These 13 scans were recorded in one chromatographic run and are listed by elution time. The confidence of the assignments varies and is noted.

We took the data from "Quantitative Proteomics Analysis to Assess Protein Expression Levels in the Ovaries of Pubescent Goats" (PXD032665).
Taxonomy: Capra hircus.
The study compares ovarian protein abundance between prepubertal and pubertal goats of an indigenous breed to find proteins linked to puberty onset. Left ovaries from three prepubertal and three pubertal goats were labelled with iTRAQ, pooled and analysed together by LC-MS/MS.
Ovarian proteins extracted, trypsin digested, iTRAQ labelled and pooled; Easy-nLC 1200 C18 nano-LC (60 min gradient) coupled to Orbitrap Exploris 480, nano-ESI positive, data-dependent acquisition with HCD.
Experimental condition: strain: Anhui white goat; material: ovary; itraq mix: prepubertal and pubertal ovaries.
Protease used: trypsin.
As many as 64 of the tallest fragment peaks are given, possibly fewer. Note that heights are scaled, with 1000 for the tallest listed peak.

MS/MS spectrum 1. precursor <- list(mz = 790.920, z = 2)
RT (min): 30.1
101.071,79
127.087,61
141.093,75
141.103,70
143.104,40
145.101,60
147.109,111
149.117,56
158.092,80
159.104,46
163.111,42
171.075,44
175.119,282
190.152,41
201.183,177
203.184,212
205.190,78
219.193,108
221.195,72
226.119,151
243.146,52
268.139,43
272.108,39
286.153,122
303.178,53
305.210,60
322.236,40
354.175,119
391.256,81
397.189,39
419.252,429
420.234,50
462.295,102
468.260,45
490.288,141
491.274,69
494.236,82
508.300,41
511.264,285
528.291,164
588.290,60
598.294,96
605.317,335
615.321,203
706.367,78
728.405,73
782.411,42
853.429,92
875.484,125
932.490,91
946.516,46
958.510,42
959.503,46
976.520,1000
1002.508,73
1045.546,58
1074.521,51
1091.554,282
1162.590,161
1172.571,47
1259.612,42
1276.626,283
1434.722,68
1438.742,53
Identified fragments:
- y1 +R, 175.12
- y2 +Q, 303.18
- y4 +PQ, 528.29
- y5 +S, 615.32
- y6 +I, 728.41
- y7 +F, 875.48
- y8 +T, 976.52
- y9 +N[+0.9840], 1091.55
- y10 +A, 1162.59
- b1 +[+304.2054]-N, 419.25
- b2 +A, 490.29
- b3 +N[+0.9840], 605.32
- b4 +T, 706.37
- b5 +F, 853.43
- y1-NH3, 158.09
- y2-NH3, 286.15
- y4-NH3, 511.26
- y5-NH3, 598.29
- y8-H2O, 958.51
- y8-NH3, 959.50
- y9-NH3, 1074.52
- b3-NH3, 588.29
- a1, 391.26
- a2, 462.30
- p-NH3²⁺, 782.41
- internal PQ, 226.12
- internal PQQ, 354.18
- Q immonium, 101.07
- intact tag, 305.21
Sequence: [+304.2054]-NAN[+0.9840]TFISPQQR, 0.99
Modifications: an iTRAQ 8-plex tag on the N-terminus and deamidation on N3
Bond coverage: 9 of 10
Neutral mass: 1579.825 Da

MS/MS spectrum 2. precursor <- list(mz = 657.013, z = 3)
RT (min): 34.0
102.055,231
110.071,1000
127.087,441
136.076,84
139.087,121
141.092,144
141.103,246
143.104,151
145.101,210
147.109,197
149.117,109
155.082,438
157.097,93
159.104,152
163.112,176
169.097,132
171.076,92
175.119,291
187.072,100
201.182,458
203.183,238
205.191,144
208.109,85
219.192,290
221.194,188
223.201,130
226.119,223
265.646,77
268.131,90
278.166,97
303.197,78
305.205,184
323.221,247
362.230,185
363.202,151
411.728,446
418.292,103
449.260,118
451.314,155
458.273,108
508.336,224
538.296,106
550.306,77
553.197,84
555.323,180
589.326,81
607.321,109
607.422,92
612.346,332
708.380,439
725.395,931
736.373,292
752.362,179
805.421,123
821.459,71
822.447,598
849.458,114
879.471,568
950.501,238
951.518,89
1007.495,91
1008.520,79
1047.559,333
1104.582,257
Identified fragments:
- y1 +R, 175.12
- y4 +P[+15.9949]GL, 458.27
- y5 +P, 555.32
- y5²⁺, 278.17
- y6 +G, 612.35
- y7 +P[+15.9949], 725.40
- y7²⁺, 363.20
- y8 +P, 822.45
- y8²⁺, 411.73
- y9 +G, 879.47
- y10 +A, 950.50
- b1 +[+304.2054]-G, 362.23
- b2 +S, 449.26
- b3 +T, 550.31
- b5 +GE, 736.37
- b6 +I, 849.46
- y5-NH3, 538.30
- y7-NH3, 708.38
- y8-NH3, 805.42
- y16-NH3²⁺, 752.36
- b4-H2O, 589.33
- internal GP-CO, 127.09
- internal GP, 155.08
- internal GP[+15.9949], 171.08
- internal GE, 187.07
- internal AGP, 226.12
- internal GPP[+15.9949], 268.13
- E immonium, 102.06
Sequence: [+304.2054]-GSTGEIGP[+15.9949]AGPP[+15.9949]GPP[+15.9949]GLR, 0.55
Neutral mass: 1968.017 Da

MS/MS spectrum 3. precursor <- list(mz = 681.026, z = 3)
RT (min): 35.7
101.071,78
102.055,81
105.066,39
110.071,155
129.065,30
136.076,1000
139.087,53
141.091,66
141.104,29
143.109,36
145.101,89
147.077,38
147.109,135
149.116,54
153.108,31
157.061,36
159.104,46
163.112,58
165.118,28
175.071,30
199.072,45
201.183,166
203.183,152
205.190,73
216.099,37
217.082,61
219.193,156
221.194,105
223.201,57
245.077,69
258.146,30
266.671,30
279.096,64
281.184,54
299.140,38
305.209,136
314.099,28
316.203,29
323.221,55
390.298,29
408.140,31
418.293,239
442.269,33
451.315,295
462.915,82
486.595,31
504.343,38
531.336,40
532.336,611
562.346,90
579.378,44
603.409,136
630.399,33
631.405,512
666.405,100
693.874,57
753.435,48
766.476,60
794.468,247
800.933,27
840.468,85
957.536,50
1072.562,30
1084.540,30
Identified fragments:
- y1 +K[+304.2054], 451.32
- y2 +Q, 579.38
- y3 +S, 666.41
- y4 +S, 753.44
- y5 +S, 840.47
- y7 +N[+0.9840]E, 1084.54
- b1 +[+304.2054]-I, 418.29
- b2 +N, 532.34
- b3 +V, 631.41
- b4 +Y, 794.47
- b5 +Y, 957.54
- b6 +N[+0.9840], 1072.56
- y2-NH3, 562.35
- a1, 390.30
- a2, 504.34
- a3, 603.41
- a4, 766.48
- internal SS-CO, 147.08
- internal SS-H2O, 157.06
- internal SS, 175.07
- internal ES-H2O, 199.07
- internal SQ, 216.10
- internal ES, 217.08
- internal N[+0.9840]E, 245.08
- internal YN[+0.9840], 279.10
- internal YN[+0.9840]E, 408.14
- Q immonium, 101.07
- E immonium, 102.06
- Y immonium, 136.08
- intact tag, 305.21
Sequence: [+304.2054]-INVYYN[+0.9840]ESSSQK[+304.2054], 0.98
Modifications: an iTRAQ 8-plex tag on the N-terminus, deamidation on N6 and an iTRAQ 8-plex tag on K12
Bond coverage: 11 of 11
Neutral mass: 2040.056 Da

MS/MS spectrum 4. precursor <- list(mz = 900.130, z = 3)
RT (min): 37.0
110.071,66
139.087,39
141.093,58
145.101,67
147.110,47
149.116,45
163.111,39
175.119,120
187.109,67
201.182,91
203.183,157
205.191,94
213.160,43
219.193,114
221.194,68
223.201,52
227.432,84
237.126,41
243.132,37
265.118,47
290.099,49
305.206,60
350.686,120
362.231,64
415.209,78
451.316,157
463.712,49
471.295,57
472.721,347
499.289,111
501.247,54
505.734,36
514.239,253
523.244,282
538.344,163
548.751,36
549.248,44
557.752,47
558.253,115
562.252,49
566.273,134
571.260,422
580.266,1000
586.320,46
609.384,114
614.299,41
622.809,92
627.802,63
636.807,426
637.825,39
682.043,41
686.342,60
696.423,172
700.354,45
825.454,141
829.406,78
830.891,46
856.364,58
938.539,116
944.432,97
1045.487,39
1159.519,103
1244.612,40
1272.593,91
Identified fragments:
- y1 +K[+304.2054], 451.32
- y2 +S, 538.34
- y3 +A, 609.38
- y4 +S, 696.42
- y5 +E, 825.45
- y6 +L, 938.54
- b1 +[+304.2054]-G, 362.23
- b2 +H, 499.29
- b3 +S, 586.32
- b4 +N, 700.35
- b4²⁺, 350.69
- b5 +E, 829.41
- b5²⁺, 415.21
- b6 +D, 944.43
- b6²⁺, 472.72
- b7 +T, 1045.49
- b7²⁺, 523.24
- b8 +N, 1159.52
- b8²⁺, 580.27
- b9 +L, 1272.59
- b9²⁺, 636.81
- b10²⁺ +V, 686.34
- b13²⁺ +SSD, 830.89
- b6-H2O²⁺, 463.71
- b7-H2O²⁺, 514.24
- b8-H2O²⁺, 571.26
- b9-H2O²⁺, 627.80
- a2, 471.30
- a9, 1244.61
- internal VS, 187.11
- internal LV, 213.16
- internal LE, 243.13
- H immonium, 110.07
Sequence: [+304.2054]-GHSNEDTNLVSSDVLESASK[+304.2054] at M+1, 0.99
Modifications: an iTRAQ 8-plex tag on the N-terminus and an iTRAQ 8-plex tag on K20
Bond coverage: 17 of 19
Neutral mass: 2697.368 Da (M+1 peak)

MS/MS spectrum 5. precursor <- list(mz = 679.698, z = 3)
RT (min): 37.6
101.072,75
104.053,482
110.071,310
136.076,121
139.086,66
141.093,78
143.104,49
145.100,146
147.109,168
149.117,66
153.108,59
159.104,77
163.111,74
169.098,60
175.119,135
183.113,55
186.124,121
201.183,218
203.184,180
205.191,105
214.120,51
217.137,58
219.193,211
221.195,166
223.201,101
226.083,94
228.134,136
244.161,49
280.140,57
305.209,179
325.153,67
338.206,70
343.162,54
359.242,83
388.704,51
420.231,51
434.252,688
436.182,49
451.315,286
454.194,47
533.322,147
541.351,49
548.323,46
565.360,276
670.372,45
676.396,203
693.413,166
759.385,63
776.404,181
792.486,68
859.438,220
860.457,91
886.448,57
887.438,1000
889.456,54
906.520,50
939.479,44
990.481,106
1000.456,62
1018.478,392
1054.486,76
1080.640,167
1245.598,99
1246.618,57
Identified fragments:
- y1 +K[+304.2054], 451.32
- y2 +N, 565.36
- y3 +Q, 693.41
- y4 +V, 792.49
- y5 +N, 906.52
- b1 +[+304.2054]-E, 434.25
- b2 +V, 533.32
- b4 +D[-18.0106]E, 759.39
- b5 +Q, 887.44
- b6 +M, 1018.48
- b8 +LN, 1245.60
- y3-NH3, 676.40
- b6-H2O, 1000.46
- a5, 859.44
- a6, 990.48
- internal LN, 228.13
- internal VD[-18.0106]EQ, 454.19
- Q immonium, 101.07
- M immonium, 104.05
- intact tag, 305.21
Sequence: [+304.2054]-EVD[-18.0106]EQMLNVQNK[+304.2054], 0.60 / [+304.2054]-EVDE[-18.0106]QMLNVQNK[+304.2054], 0.30
Neutral mass: 2036.072 Da

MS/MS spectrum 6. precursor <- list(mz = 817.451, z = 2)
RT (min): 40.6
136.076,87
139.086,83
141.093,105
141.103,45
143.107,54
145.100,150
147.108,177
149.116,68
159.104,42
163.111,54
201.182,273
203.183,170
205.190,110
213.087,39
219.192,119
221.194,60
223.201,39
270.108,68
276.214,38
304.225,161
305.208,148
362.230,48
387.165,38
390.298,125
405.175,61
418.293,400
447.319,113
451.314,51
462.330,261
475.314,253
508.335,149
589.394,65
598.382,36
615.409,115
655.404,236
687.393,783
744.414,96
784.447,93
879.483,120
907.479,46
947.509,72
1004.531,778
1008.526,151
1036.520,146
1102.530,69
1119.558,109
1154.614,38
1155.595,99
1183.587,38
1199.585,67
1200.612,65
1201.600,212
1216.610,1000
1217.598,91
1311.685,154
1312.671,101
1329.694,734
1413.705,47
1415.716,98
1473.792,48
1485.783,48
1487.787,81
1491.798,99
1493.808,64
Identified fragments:
- y1 +K[+304.2054], 451.31
- y2 +F, 598.38
- y5 +GYE, 947.51
- y6 +D[+57.0215], 1119.56
- y7 +P, 1216.61
- b1 +[+304.2054]-L, 418.29
- b3 +PD[+57.0215], 687.39
- b4 +G, 744.41
- b5 +Y, 907.48
- b6 +E, 1036.52
- b7 +F, 1183.59
- y6-NH3, 1102.53
- y7-NH3, 1199.59
- a1, 390.30
- a5, 879.48
- a6, 1008.53
- a7, 1155.60
- Y immonium, 136.08
Sequence: [+304.2054]-LPD[+57.0215]GYEFK[+304.2054], 0.45 / [+304.2054]-LPDGYE[+57.0215]FK[+304.2054], 0.25
Neutral mass: 1632.887 Da

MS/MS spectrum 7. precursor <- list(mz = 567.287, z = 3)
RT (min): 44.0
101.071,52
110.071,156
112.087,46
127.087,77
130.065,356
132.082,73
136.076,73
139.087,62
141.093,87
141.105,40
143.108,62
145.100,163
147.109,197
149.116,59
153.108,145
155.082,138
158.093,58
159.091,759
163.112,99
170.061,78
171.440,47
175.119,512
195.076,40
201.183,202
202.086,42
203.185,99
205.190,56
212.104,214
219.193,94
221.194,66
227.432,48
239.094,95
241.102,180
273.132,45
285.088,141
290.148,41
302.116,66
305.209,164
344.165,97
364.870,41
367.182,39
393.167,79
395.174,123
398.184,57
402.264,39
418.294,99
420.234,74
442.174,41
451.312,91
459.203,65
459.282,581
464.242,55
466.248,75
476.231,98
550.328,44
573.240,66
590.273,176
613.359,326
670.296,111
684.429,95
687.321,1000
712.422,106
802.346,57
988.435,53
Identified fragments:
- y1 +R, 175.12
- y2 +D, 290.15
- y3 +W, 476.23
- y4 +N, 590.27
- y5 +P, 687.32
- y5²⁺, 344.17
- y6 +D, 802.35
- y7 +W, 988.44
- b1 +[+304.2054]-P, 402.26
- b2 +G, 459.28
- b4 +PG, 613.36
- b5 +V, 712.42
- y1-NH3, 158.09
- y3-NH3, 459.20
- y4-NH3, 573.24
- y5-NH3, 670.30
- y6-NH3²⁺, 393.17
- internal GP-CO, 127.09
- internal GP, 155.08
- internal PN, 212.10
- internal WD, 302.12
- internal PNW, 398.18
- R-NH3 immonium, 112.09
- W immonium, 159.09
Sequence: [+304.2054]-PGPGVWDPNWDR, 0.99
Modifications: an iTRAQ 8-plex tag on the N-terminus
Bond coverage: 10 of 11
Neutral mass: 1698.839 Da

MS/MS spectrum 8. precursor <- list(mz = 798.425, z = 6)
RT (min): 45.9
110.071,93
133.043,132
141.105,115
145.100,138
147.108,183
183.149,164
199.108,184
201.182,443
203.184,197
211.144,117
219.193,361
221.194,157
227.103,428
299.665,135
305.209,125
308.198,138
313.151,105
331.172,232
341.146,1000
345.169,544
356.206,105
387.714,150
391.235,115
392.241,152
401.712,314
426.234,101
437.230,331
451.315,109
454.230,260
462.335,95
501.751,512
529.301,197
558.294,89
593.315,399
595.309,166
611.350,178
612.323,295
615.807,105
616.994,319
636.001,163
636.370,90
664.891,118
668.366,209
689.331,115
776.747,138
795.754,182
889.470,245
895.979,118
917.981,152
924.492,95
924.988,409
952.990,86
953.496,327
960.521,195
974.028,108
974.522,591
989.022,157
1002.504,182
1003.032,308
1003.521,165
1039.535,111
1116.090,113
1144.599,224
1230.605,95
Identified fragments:
- y1 +K[+304.2054], 451.32
- y2 +C[+57.0215], 611.35
- y5²⁺ +K[+304.2054]E[+57.0215]V, 664.89
- y9²⁺, 895.98
- y10²⁺ +D, 953.50
- y10³⁺, 636.00
- y12²⁺ +TA, 1039.54
- y15³⁺ +PPL, 795.75
- y21³⁺, 1003.52
- b1 +[+304.2054]-S, 392.24
- b2 +H, 529.30
- b3 +C[+57.0215], 689.33
- b3²⁺, 345.17
- b4²⁺ +I, 401.71
- b5²⁺ +A, 437.23
- b6 +E, 1002.50
- b6²⁺, 501.75
- b7²⁺ +I, 558.29
- b8 +D, 1230.61
- b8²⁺, 615.81
- b10²⁺ +K[+304.2054]D, 889.47
- b10³⁺, 593.32
- b11²⁺ +A, 924.99
- b11³⁺, 616.99
- b12²⁺ +V, 974.52
- b15²⁺ +PEN, 1144.60
- internal LP-CO, 183.15
- internal PE-CO, 199.11
- internal LP, 211.14
- internal PE, 227.10
- internal LPP, 308.20
- internal PEN, 341.15
- internal PENL, 454.23
- internal PPLTAD, 595.31
- H immonium, 110.07
- C(cam) immonium, 133.04
- intact tag, 305.21
Sequence: [+304.2054]-SHC[+57.0215]IAEIDK[+304.2054]DAVPENLPPLTADFAEDK[+304.2054]E[+57.0215]VC[+57.0215]K[+304.2054], 0.60 / [+304.2054]-SHC[+57.0215]IAEIDK[+304.2054]DAVPENLPPLTADFAED[+57.0215]K[+304.2054]EVC[+57.0215]K[+304.2054], 0.05 / [+304.2054]-SHC[+57.0215]IAEIDK[+304.2054]DAVPENLPPLTADFAE[+57.0215]DK[+304.2054]EVC[+57.0215]K[+304.2054], 0.05
Neutral mass: 4784.506 Da

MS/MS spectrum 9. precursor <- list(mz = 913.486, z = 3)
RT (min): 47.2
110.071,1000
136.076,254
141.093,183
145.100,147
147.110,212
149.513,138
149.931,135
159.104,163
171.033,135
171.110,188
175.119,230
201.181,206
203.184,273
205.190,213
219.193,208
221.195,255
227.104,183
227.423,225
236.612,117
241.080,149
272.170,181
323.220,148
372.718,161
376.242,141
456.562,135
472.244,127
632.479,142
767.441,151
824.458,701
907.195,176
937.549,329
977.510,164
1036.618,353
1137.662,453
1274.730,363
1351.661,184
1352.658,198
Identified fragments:
- y1 +R, 175.12
- y2 +P, 272.17
- y7, 767.44
- y8 +G, 824.46
- y9 +L, 937.55
- y10 +V, 1036.62
- y11 +T, 1137.66
- y12 +H, 1274.73
- b7, 977.51
- b10 +MNE, 1351.66
- H immonium, 110.07
- b10 iso1, 1352.66
Sequence: [+304.2054]-PSSSVTNMNEIHTVLGPGEVLPR, 0.90
Modifications: an iTRAQ 8-plex tag on the N-terminus
Bond coverage: 10 of 22
Neutral mass: 2737.436 Da

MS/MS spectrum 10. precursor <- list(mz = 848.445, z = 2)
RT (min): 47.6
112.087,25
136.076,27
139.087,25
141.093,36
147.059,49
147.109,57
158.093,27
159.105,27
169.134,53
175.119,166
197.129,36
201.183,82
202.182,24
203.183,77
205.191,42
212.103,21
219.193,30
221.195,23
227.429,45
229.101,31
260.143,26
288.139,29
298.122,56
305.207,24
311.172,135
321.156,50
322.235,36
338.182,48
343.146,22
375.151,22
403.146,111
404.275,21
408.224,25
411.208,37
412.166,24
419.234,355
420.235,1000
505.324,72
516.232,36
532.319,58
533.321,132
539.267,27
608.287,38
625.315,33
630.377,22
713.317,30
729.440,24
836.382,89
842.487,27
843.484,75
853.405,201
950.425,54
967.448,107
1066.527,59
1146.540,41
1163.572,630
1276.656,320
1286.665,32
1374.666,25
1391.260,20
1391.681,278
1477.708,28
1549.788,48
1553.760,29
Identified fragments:
- y1 +R, 175.12
- y2 +Y, 338.18
- y4 +C[+71.0371]I, 625.32
- y6 +PM, 853.41
- y7 +N, 967.45
- y8 +V, 1066.53
- y9 +P, 1163.57
- y10 +I, 1276.66
- b1 +[+304.2054]-D, 420.24
- b2 +I, 533.32
- b3 +P, 630.38
- b4 +V, 729.44
- b5 +N, 843.48
- y1-NH3, 158.09
- y2-NH3, 321.16
- y4-NH3, 608.29
- y6-NH3, 836.38
- y7-NH3, 950.43
- y9-NH3, 1146.54
- a2, 505.32
- internal PV-CO, 169.13
- internal PV, 197.13
- internal NP, 212.10
- internal PM, 229.10
- internal C[+71.0371]I-CO, 260.14
- internal C[+71.0371]I, 288.14
- internal PVN, 311.17
- internal NPM, 343.15
- internal PMC[+71.0371], 403.15
- internal PVNP, 408.22
- internal PMC[+71.0371]I, 516.23
- internal PVNPM, 539.27
- R-NH3 immonium, 112.09
- Y immonium, 136.08
Sequence: [+304.2054]-DIPVNPMC[+71.0371]IYR, 0.75
Neutral mass: 1694.875 Da

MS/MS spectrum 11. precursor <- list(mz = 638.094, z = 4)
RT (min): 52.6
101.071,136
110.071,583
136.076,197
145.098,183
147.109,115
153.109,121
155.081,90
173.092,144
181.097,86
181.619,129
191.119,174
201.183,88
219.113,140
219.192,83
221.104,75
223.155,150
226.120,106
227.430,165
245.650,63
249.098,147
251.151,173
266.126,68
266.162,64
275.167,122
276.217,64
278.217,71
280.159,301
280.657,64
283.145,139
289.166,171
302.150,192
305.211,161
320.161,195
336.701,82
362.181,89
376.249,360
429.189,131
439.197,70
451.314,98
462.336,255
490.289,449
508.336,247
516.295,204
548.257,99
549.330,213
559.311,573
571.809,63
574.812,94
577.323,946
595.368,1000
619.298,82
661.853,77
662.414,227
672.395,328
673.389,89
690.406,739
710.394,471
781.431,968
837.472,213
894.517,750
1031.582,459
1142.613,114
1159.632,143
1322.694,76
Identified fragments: none
Sequence: no reliable match
Neutral mass: 2548.347 Da

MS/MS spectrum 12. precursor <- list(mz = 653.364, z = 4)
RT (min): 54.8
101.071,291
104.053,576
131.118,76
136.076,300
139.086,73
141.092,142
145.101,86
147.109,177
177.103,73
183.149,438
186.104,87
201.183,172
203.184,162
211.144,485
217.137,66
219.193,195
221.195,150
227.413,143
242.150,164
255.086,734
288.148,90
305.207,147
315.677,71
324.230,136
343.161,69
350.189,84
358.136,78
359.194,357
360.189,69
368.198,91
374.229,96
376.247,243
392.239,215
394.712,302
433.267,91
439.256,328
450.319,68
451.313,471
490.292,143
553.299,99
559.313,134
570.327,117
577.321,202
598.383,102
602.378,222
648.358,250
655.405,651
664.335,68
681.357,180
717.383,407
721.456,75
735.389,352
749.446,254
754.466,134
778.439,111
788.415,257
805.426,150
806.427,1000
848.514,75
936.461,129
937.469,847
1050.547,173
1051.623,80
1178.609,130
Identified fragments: none
Sequence: no peptide assigned
Neutral mass: 2609.427 Da

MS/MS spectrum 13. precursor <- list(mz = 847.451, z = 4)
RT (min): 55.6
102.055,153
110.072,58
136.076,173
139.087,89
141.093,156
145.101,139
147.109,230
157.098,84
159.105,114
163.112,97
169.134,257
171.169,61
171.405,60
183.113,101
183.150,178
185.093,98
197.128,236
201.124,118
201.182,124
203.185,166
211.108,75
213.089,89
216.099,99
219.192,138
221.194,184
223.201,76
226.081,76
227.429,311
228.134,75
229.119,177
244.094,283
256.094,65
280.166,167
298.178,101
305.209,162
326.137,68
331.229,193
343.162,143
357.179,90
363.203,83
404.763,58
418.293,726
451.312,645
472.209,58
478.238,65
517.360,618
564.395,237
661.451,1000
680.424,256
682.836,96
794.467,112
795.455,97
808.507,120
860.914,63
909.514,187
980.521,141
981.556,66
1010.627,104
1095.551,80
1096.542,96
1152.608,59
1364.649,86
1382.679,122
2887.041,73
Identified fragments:
- y1 +K[+304.2054], 451.31
- y2 +L, 564.40
- y3 +P, 661.45
- y3²⁺, 331.23
- y4 +F, 808.51
- y4²⁺, 404.76
- y6 +TT, 1010.63
- b1 +[+304.2054]-I, 418.29
- b2 +V, 517.36
- b3 +Y, 680.42
- b4 +N, 794.47
- b6 +N[+0.9840]A, 980.52
- b7 +D, 1095.55
- b10 +GTE, 1382.68
- b10-H2O, 1364.65
- internal PV-CO, 169.13
- internal VT-H2O, 183.11
- internal PV, 197.13
- internal VT, 201.12
- internal EV-H2O, 211.11
- internal IN, 228.13
- internal EV, 229.12
- internal NEV, 343.16
- E immonium, 102.06
- Y immonium, 136.08
- intact tag, 305.21
Sequence: [+304.2054]-IVYNN[+0.9840]ADGTEINEVEVDPVTTFPLK[+304.2054], 0.65 / [+304.2054]-IVYN[+0.9840]NADGTEINEVEVDPVTTFPLK[+304.2054], 0.30
Neutral mass: 3385.775 Da